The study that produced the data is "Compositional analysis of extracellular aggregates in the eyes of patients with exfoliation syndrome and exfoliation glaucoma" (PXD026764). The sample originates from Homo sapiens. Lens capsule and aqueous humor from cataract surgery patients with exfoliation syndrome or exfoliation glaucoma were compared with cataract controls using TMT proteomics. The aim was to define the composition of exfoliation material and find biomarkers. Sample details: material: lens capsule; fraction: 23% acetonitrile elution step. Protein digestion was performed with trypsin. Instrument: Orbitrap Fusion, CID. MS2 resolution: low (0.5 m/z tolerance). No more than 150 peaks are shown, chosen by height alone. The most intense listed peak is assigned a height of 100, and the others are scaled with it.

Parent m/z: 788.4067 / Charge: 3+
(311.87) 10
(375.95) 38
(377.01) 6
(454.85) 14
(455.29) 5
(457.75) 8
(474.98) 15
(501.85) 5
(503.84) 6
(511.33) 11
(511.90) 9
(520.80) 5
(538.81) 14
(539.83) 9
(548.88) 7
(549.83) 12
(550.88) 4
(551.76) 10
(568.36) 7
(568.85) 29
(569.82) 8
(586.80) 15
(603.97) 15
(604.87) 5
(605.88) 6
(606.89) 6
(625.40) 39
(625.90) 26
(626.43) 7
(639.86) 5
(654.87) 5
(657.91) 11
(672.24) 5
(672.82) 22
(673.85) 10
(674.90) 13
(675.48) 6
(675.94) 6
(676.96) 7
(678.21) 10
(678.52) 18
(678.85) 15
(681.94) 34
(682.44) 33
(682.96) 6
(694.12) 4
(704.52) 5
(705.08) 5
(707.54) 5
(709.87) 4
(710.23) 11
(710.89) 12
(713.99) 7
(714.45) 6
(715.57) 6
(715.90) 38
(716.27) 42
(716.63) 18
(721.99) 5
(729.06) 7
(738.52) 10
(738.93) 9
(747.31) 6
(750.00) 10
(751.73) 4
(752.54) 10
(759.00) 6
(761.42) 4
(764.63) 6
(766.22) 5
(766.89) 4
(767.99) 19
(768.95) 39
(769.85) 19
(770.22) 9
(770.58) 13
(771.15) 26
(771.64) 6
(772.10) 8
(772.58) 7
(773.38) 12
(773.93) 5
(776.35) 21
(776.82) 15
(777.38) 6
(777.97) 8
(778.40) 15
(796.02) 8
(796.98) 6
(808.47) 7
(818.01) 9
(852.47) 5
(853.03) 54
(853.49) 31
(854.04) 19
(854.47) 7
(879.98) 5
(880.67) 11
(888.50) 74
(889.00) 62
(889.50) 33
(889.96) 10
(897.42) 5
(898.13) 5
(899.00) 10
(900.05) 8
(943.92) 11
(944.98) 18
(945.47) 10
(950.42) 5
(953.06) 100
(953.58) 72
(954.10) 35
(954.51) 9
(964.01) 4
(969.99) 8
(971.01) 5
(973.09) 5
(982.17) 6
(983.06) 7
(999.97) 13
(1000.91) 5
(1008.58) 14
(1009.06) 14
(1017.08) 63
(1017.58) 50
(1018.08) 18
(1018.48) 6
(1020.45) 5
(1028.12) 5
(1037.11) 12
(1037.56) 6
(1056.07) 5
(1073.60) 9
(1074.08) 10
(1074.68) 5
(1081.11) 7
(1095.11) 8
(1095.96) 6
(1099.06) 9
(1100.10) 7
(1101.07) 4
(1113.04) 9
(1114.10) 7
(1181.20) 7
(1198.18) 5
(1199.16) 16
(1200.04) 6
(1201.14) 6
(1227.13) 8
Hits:
1. DTLQEANDILNNLK[TMT6plex]DFDR (prob. 99%)
Modified residues: a TMT 6/10/11-plex tag on K14
Formula: C98[13C]4H164N27[15N]O36
Precursor mass error: +0.6 ppm
Share of listed intensity explained: 14%
Cleavages seen: 8 of 17
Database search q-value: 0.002
Source protein: Laminin subunit gamma-1 (LAMC1, P11047)
Precursor neutral mass: 2362.198 Da
Peak annotations:
511.90 → y6^2
682.44 → y9^2
716.63 → y16^3
738.93 → y10^2
853.49 → y12^2
889.00 → y13^2
953.58 → y14^2
1017.58 → y15^2
1074.08 → y16^2